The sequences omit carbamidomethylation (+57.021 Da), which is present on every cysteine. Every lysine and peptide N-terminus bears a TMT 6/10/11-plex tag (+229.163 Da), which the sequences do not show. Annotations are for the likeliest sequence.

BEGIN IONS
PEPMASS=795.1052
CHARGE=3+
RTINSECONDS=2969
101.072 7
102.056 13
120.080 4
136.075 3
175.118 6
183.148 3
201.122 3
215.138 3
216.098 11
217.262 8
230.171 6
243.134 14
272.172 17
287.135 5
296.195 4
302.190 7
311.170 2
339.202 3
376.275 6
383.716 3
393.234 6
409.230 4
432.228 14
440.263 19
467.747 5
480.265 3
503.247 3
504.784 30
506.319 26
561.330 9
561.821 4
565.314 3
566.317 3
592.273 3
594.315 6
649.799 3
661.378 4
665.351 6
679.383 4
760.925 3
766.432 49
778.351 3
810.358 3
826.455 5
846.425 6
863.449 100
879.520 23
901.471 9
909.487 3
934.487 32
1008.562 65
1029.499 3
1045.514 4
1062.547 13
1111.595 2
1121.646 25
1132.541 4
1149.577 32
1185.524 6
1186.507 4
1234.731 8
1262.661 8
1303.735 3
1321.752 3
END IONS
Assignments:
mz,ion
175.12,y1 +R
272.17,y2 +P
409.23,y3 +H
480.27,y4 +A
594.32,y5 +N
665.35,y6 +A
863.45,y8 +PT
432.23,y8(2+)
934.49,y9 +A
467.75,y9(2+)
1062.55,y10 +Q
1149.58,y11 +S
1262.66,y12 +L
393.23,b1 +Y
506.32,b2 +L
766.43,b4 +PY
879.52,b5 +L
1008.56,b6 +E
1121.65,b7 +L
1234.73,b8 +L
1321.75,b9 +S
846.43,y8-NH3
1045.51,y10-NH3
1132.54,y11-NH3
201.12,internal-LS
215.14,internal-LE-CO
216.10,internal-SQ
243.13,internal-LE
287.14,internal-SQA
503.25,internal-PYLE
101.07,imm. Q
102.06,imm. E
136.08,imm. Y
230.17,cleaved tag
Rank 1: YLPYLELLSQAPTANAHPR, secure, 99%
Modified residues: only the fixed ones
Formula: C107[13C]4H172N27[15N]O30
Theoretical neutral mass: 2382.2899 Da
Matched intensity: 76%
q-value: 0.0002
From protein: Receptor-type tyrosine-protein phosphatase N2 (Ptprn2, Q63475)
Taxon: Rattus norvegicus

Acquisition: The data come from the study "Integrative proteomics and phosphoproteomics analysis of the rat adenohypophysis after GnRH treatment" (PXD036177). The biological material was derived from Rattus norvegicus. The digesting enzyme was trypsin. Peptides were fragmented with HCD and the spectra were recorded on Q Exactive HF.